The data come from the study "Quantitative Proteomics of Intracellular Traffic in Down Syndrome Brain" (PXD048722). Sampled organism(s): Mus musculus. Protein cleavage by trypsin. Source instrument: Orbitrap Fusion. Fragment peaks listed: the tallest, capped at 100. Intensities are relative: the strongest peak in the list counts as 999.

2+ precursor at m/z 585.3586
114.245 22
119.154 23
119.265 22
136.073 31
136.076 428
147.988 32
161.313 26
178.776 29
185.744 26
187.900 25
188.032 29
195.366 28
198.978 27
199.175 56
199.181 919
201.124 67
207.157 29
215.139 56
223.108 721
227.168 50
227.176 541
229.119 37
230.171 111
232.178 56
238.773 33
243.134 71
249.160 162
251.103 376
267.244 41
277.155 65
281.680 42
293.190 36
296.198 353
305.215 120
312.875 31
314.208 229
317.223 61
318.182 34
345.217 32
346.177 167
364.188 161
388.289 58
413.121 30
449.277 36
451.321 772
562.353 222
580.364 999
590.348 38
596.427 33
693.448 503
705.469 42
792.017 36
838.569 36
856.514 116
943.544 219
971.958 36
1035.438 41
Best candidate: LLSYLEK(+304.21)
Chance of being right: 30%
Other candidates: LISYLEK(+304.21) (prob. 30%); ILSYLEK(+304.21) (prob. 30%)
The sequence fits with Ile and with Leu.
Fragment annotation (best match):
  136.08 imm. Y
  199.18 a2
  201.12 internal LS
  215.14 internal LE-CO
  223.11 internal SY-CO
  227.18 b2
  243.13 internal LE
  249.16 internal YL-CO
  251.10 internal SY
  277.16 internal YL
  296.20 b3-H2O
  305.22 intact tag
  314.21 b3
  346.18 internal LSY-H2O
  364.19 internal LSY
  451.32 y1
  562.35 y2-H2O
  580.36 y2
  693.45 y3
  856.51 y4
  943.54 y5